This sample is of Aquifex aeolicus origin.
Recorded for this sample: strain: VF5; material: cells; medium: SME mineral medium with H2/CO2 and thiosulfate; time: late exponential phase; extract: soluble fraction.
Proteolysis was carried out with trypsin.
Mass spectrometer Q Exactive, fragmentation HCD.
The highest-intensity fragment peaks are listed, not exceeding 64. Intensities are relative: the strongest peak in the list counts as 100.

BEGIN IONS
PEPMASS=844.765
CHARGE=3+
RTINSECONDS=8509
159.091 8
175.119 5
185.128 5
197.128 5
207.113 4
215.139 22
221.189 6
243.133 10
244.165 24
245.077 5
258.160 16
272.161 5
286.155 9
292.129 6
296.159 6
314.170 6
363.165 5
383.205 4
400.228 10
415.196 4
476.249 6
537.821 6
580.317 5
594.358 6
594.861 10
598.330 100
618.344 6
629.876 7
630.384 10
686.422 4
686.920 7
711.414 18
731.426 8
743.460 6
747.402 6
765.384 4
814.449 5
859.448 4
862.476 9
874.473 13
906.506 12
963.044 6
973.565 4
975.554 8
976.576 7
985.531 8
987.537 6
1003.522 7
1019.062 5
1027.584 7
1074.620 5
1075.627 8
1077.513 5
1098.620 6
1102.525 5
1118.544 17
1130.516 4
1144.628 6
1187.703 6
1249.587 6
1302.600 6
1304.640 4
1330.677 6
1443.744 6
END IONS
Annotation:
m/z 175.119: y1 +R
m/z 400.228: y3 +PQ
m/z 598.330: y5 +PT
m/z 711.414: y6 +I
m/z 874.473: y7 +Y
m/z 1003.522: y8 +E
m/z 1118.544: y9 +D
m/z 1249.587: y10 +M
m/z 286.155: b2 +WV
m/z 415.196: b3 +E
m/z 985.531: b8
m/z 1098.620: b9 +L
m/z 765.384: b13^2+
m/z 383.205: y3-NH3
m/z 580.317: y5-H2O
m/z 1302.600: y11-H2O
m/z 258.160: a2
m/z 215.139: EL-CO internal
m/z 243.133: EL internal
m/z 245.077: DE internal
m/z 296.159: PTP internal
m/z 159.091: imm. W
Peptide candidates:
- WVESIKELLNAMDEYIPTPQR (confidence 99%)
Elemental formula: C114H178N28O35S | Calculated mass: 2531.2730 Da | Explained intensity: 51% | Cleavages seen: 12 of 20 | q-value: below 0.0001 | Protein match: Elongation factor Tu (tufA, O66429) | Species: Aquifex aeolicus | Residues whose order the peaks leave open: W1-V2, S4-L8, N10-A11, P17-T18, P19-Q20